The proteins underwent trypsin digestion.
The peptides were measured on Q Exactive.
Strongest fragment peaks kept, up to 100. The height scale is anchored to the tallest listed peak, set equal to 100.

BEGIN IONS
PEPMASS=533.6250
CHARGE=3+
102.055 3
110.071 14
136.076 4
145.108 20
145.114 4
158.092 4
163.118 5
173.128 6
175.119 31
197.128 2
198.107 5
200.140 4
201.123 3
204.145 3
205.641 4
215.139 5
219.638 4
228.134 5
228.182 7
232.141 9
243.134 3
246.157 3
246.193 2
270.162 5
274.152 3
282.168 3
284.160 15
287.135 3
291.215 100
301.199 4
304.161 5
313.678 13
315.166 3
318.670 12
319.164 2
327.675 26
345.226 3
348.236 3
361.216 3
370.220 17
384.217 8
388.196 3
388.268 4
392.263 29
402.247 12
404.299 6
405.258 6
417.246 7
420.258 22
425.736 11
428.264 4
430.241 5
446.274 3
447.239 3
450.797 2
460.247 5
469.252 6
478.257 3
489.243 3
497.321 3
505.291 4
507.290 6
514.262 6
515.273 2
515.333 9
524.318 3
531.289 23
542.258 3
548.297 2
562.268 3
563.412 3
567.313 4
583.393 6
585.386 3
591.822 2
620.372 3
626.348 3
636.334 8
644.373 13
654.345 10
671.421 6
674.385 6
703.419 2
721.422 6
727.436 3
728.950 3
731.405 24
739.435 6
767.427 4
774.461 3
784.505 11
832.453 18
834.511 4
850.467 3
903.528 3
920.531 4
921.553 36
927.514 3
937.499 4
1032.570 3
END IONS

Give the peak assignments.
y1 at 175.119, y2 at 304.161, y3 at 417.246, y4 at 531.289, y5 at 644.373, y6 at 731.405, y7 at 832.453, y9 at 1032.570, b2++ at 219.638, b3 at 567.313, b3++ at 284.160, b4 at 654.345, b4++ at 327.675, b5 at 767.427, b5++ at 384.217, b7++ at 478.257, b9++ at 591.822, y1-NH3 at 158.092, y2-NH3 at 287.135, y4-NH3 at 514.262, b2-H2O at 420.258, b4-H2O at 636.334, b4-H2O++ at 318.670, b4-NH3++ at 319.164, b6-H2O at 850.467, b6-H2O++ at 425.736, b7-H2O at 937.499, b7-H2O++ at 469.252, a4 at 626.348, a5 at 739.435, int. SLN at 315.166, imm(E) at 102.055, imm(H) at 110.071, tag ion at 145.108

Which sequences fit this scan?
[+144.1021]-RHESLTSLNLER
Posterior probability: 90%

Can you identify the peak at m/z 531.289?
That peak, m/z 531.289, is y4: the last 4 residues (NLER), charge 1+.

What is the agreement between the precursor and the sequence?
The theoretical m/z is 533.6292, which gives an error of -7.9 ppm.

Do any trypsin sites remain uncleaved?
1; cleavage was missed after R1.